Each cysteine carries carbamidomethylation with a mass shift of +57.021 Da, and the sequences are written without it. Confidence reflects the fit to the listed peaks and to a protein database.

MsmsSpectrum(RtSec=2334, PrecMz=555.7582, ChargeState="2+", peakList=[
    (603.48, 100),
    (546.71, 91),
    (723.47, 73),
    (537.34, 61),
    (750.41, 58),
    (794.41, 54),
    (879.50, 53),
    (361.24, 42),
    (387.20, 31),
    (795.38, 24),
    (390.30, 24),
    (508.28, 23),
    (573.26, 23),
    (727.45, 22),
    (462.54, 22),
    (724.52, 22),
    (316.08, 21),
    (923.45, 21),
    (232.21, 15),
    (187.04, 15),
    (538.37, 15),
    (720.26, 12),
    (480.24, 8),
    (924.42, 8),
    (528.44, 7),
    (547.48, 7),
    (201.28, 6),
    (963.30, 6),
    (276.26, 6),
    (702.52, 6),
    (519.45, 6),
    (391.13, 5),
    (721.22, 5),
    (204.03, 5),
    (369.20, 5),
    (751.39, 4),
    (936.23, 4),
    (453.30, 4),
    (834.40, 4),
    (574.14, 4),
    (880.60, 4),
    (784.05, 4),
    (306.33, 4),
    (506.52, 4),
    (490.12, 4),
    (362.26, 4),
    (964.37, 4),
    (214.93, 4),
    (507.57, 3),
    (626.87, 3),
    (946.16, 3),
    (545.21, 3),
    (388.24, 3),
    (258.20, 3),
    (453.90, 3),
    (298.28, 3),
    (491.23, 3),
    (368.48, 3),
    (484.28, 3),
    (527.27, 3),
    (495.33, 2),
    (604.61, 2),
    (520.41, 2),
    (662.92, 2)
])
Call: CAEFPSLMR
How sure: 99%
Mods: only the fixed ones
Calculated mass: 1109.4998 Da
Precursor mass error: +1.9 ppm
Intensity explained: 41%
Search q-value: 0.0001
Order taken from the database: C1-A2, P5-L7, M8-R9
Peaks accounted for:
ion	m/z
y2	306.33
y5	603.48
y6	750.41
y7	879.50
b2	232.21
b3	361.24
b4	508.28
a4	480.24
precursor-H2O++	546.71
b3 isotope	362.26
y5 isotope	604.61
y6 isotope	751.39
y7 isotope	880.60

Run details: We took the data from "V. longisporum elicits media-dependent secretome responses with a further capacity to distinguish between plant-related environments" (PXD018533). Sample organism: Verticillium longisporum. Supernatant proteins precipitated with TCA/acetone, separated by 12% SDS-PAGE, lanes cut into ten slices, in-gel trypsin digestion; C18 PepMap nano-LC with LTQ Velos Pro MS/MS; Proteome Discoverer Sequest/Mascot search, spectral counting. The proteins had been digested by trypsin. Spectra were recorded on LTQ Orbitrap Velos using CID fragmentation. Fragment masses are of low resolution, good to about 0.5 m/z.